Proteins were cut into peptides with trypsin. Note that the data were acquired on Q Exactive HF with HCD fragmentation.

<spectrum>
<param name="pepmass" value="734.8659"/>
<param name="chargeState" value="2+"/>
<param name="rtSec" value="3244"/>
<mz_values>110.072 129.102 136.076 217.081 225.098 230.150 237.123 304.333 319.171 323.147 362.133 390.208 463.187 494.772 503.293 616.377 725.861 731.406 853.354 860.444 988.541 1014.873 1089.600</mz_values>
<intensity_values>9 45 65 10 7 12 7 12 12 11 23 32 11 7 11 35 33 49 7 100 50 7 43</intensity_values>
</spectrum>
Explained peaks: y3 +SGR 319.17 | y4 +A 390.21 | y5 +L 503.29 | y6 +L 616.38 | y7 +D 731.41 | y8 +E 860.44 | y9 +K 988.54 | y9^2 494.77 | b2 +ES 217.08 | b7 853.35 | b3-18 362.13 | parent-18^2 725.86 | internal TK 230.15 | Imm-Y 136.08
Possible peptides: {"ESYTKEDLLASGR": "99%"}
Intensity explained: 75%
Bonds covered: 8 of 12
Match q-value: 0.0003
Measured neutral mass: 1467.717 Da